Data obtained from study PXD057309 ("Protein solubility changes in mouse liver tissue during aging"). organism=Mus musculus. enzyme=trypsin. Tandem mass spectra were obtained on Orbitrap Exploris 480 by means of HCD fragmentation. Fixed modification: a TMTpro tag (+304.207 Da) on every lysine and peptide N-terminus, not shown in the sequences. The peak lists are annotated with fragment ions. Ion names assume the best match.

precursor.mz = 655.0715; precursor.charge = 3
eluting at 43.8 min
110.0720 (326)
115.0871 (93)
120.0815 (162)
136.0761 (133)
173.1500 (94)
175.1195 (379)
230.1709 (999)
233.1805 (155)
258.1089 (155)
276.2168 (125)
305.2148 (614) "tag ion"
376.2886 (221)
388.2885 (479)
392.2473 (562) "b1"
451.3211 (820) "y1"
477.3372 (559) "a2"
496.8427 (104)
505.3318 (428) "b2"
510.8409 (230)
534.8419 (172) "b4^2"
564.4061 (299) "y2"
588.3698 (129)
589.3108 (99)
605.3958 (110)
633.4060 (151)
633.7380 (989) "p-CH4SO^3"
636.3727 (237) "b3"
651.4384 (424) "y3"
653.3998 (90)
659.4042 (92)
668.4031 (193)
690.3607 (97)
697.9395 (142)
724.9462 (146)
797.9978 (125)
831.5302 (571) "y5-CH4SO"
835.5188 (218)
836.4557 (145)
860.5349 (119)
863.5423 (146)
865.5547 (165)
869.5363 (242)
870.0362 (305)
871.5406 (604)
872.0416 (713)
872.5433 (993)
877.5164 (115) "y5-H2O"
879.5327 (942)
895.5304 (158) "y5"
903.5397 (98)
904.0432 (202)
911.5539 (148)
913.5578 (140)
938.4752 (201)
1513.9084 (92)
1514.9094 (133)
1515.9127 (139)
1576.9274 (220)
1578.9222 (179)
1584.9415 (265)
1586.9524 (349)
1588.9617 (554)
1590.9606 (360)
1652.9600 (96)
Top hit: SIMKPM[Oxidation]SLK
Confidence in the match: 99%
Modified residues: oxidation on M6
Molecular formula: C69[13C]21H158N14[15N]6O22S2
Monoisotopic mass: 1962.1828 Da
Intensity explained: 32%
Stretches of unproven order: P5-M6